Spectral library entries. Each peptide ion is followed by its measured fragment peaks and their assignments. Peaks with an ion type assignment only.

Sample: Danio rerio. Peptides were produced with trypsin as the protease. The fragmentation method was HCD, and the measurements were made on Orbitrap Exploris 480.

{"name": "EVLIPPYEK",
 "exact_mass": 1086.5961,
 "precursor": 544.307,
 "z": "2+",
 "peak_mz": [136.076, 147.113, 185.165, 199.181, 201.124, 211.108, 211.145, 213.160, 227.175, 229.119, 261.124, 276.155, 317.167, 324.192, 342.202, 358.175, 390.168, 439.218, 487.219, 536.272, 615.315, 633.325, 746.408, 859.496],
 "RelativeIntensity": [2, 1, 1, 6, 28, 4, 1, 2, 1, 20, 1, 2, 4, 7, 9, 3, 2, 3, 6, 13, 7, 100, 6, 4],
 "ion": ["imm(Y)", "y1", "internal VL-CO", "internal LI-CO", "a2", "b2-H2O", "internal IP", "internal VL", "internal LI", "b2", "internal PY", "y2", "y5^2+", "b3-H2O", "b3", "internal PPY", "internal PYE", "y3", "internal PPYE", "y4", "y5-H2O", "y5", "y6", "y7"]}
Estimated probability: 99%

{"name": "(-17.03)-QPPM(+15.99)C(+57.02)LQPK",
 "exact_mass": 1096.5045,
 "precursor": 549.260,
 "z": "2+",
 "peak_mz": [129.102, 130.086, 133.043, 147.113, 181.098, 209.093, 226.156, 244.166, 306.148, 354.215, 355.198, 405.128, 413.218, 445.220, 453.180, 485.309, 518.209, 613.218, 645.341, 646.269, 728.376, 792.377, 825.432, 889.420],
 "RelativeIntensity": [41, 10, 49, 23, 72, 51, 11, 100, 22, 14, 18, 15, 21, 53, 16, 9, 15, 11, 33, 20, 14, 19, 33, 36],
 "ion": ["y1-H2O", "y1-NH3", "imm(C(cam))", "y1", "a2", "b2", "y2-H2O", "y2", "b3", "y3-H2O", "y3-NH3", "internal PM(+15.99)C(+57.02)", "y7-CH4SO^2+", "y7^2+", "b4", "y4", "internal PM(+15.99)C(+57.02)L", "b5", "y5", "internal PM(+15.99)C(+57.02)LQ", "y6-CH4SO", "y6", "y7-CH4SO", "y7"]}
Estimated probability: 99%

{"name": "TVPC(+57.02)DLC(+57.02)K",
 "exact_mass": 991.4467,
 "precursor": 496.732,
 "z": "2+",
 "peak_mz": [129.102, 130.086, 133.043, 147.113, 173.129, 197.130, 201.124, 258.092, 307.144, 373.118, 389.149, 396.673, 420.231, 458.207, 486.201, 535.255, 646.237, 695.285, 792.337],
 "RelativeIntensity": [30, 6, 5, 13, 100, 4, 22, 4, 12, 17, 4, 69, 8, 5, 13, 13, 8, 30, 74],
 "ion": ["y1-H2O", "y1-NH3", "imm(C(cam))", "y1", "a2", "internal VP", "b2", "internal PC(+57.02)", "y2", "internal PC(+57.02)D", "internal C(+57.02)DL", "y6^2+", "y3", "b4", "internal PC(+57.02)DL", "y4", "internal PC(+57.02)DLC(+57.02)", "y5", "y6"]}
Estimated probability: 99%

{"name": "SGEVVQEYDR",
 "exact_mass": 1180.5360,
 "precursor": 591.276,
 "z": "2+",
 "peak_mz": [136.076, 145.061, 175.119, 274.104, 345.178, 373.174, 453.212, 582.250, 692.299, 693.292, 710.310, 809.380, 908.446],
 "RelativeIntensity": [22, 33, 39, 78, 12, 25, 15, 36, 12, 17, 78, 100, 46],
 "ion": ["imm(Y)", "b2", "y1", "b3", "a4", "b4", "y3", "y4", "y5-H2O", "y5-NH3", "y5", "y6", "y7"]}
Estimated probability: 99%

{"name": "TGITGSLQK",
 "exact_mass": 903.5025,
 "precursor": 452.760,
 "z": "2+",
 "peak_mz": [129.102, 130.086, 131.081, 143.118, 147.113, 159.077, 171.113, 173.129, 187.144, 201.124, 215.139, 242.151, 244.167, 254.151, 257.162, 258.145, 272.162, 275.172, 359.195, 388.259, 475.289, 532.311, 615.349, 616.338, 633.357, 746.449, 803.462],
 "RelativeIntensity": [24, 7, 21, 13, 13, 29, 5, 17, 14, 7, 7, 5, 6, 4, 4, 17, 11, 12, 5, 5, 7, 31, 6, 6, 100, 15, 19],
 "ion": ["y1-H2O", "y1-NH3", "a2", "internal GI-CO", "y1", "b2", "internal GI", "internal SL-CO", "internal IT-CO", "internal SL", "internal IT", "internal LQ", "a3", "b3-H2O", "y2-H2O", "y2-NH3", "b3", "y2", "internal ITGS", "y3", "y4", "y5", "y6-H2O", "y6-NH3", "y6", "y7", "y8"]}
Estimated probability: 99%